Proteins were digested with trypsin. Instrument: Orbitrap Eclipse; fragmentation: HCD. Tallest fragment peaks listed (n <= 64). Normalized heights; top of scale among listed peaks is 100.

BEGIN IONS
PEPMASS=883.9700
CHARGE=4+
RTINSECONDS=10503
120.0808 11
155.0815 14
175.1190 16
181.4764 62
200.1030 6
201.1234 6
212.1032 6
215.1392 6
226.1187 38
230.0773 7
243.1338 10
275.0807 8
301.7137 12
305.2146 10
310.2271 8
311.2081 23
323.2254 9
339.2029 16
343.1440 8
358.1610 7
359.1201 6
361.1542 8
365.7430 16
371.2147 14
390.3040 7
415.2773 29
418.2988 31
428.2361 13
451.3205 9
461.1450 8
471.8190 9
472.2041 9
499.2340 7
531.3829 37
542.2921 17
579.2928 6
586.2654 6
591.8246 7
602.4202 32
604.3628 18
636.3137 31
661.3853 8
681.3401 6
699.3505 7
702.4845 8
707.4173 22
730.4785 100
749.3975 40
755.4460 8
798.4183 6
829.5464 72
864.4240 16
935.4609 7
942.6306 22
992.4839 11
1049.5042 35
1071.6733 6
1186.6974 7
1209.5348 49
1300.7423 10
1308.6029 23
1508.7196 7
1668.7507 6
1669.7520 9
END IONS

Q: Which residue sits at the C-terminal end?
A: R, that is, arginine.

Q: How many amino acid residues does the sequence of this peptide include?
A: Length: 31 residues.

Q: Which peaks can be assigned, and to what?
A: internal-PG = 155.0815; y1 = 175.1190; internal-AQ = 200.1030; internal-SL = 201.1234; internal-LE-CO = 215.1392; internal-PGA = 226.1187; internal-DN = 230.0773; internal-LE = 243.1338; internal-C(+57.02)GG = 275.0807; cleaved tag = 305.2146; internal-LPGA = 339.2029; internal-IC(+57.02)S-H2O = 343.1440; internal-LED = 358.1610; internal-EDN = 359.1201; internal-IC(+57.02)S = 361.1542; a1 = 390.3040; b1 = 418.2988; internal-LEDN = 472.2041; internal-PGAIC(+57.02) = 499.2340; b2 = 531.3829; y5 = 579.2928; internal-PGAIC(+57.02)S = 586.2654; b3 = 602.4202; y6 = 636.3137; a4 = 702.4845; b4 = 730.4785; y7 = 749.3975; b5 = 829.5464; y8 = 864.4240; y9 = 935.4609; b6 = 942.6306; y10 = 992.4839; y11 = 1049.5042; b7 = 1071.6733; b8 = 1186.6974; y12 = 1209.5348; b9 = 1300.7423; y13 = 1308.6029; y15 = 1508.7196; y16 = 1668.7507; y16 M+1 = 1669.7520

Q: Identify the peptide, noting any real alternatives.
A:
#1 (+304.21)-IIAQVLEDNLLPGAIC(+57.02)SLVC(+57.02)GGADIGTTMAR (0.99)

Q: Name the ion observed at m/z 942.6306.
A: m/z 942.6306 is labelled b6, which refers to the first 6 residues (IIAQVL), charge 1+.

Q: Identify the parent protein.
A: Alpha-aminoadipic semialdehyde dehydrogenase (Aldh7a1, Q9DBF1, Mus musculus), residues 233 to 263.

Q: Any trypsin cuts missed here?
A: No.